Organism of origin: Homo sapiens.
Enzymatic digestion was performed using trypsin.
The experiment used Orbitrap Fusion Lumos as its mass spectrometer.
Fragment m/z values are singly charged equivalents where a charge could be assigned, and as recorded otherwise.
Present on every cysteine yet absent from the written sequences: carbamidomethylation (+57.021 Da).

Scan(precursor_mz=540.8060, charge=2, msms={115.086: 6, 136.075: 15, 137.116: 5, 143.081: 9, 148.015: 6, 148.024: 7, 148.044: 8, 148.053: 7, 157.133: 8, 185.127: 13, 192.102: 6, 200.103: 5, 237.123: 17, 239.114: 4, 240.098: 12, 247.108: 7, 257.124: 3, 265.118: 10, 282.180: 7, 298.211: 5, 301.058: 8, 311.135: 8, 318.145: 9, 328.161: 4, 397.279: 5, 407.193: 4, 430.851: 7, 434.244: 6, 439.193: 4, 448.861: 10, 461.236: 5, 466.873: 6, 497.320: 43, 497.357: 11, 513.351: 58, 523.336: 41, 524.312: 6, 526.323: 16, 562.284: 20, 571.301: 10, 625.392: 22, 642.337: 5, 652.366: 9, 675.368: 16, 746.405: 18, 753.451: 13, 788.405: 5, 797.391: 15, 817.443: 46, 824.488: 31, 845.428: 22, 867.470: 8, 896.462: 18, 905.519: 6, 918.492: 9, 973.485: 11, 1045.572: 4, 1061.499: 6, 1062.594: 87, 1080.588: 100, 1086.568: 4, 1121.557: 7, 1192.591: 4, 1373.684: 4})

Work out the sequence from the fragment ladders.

Neutral precursor mass: 1079.597 Da, from m/z 540.8060 at charge 2+.

y-ion ladder, read starting at the C-terminus, from H2O plus a proton (19.018):
y1 185.127: +166.109 = R(+10.01)
y2 298.211: +113.084 = L/I
y3 397.279: +99.068 = V
y4 526.323: +129.044 = E
y5 625.392: +99.069 = V
y6 753.451: +128.059 = Q
y7 824.488: +71.037 = A
From the last y ion up to MH+: 256.12 = a mass that would fit Q + Q

b ladder, read from the N-terminal end, beginning with a proton (1.007):
b2 257.124: +256.117 = a mass that would fit Q + Q
b3 328.161: +71.037 = A

These singly charged ions give only part of the sequence: <256.117>AQVEVLR(+10). L = Leu or Ile.

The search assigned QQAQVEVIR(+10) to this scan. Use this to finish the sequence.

- QQ: calculated 256.117, observed 256.117
Calculated mass 1079.596 Da; observed 1079.597 Da.

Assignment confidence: near certain
Peaks accounted for:
| m/z | ion |
|---|---|
| 185.127 | y1 |
| 298.211 | y2 |
| 397.279 | y3 |
| 526.323 | y4 |
| 625.392 | y5 |
| 753.451 | y6 |
| 824.488 | y7 |
| 257.124 | b2 |
| 328.161 | b3 |
| 239.114 | b2-H2O |
| 240.098 | b2-NH3 |
| 311.135 | b3-NH3 |
| 439.193 | b4-NH3 |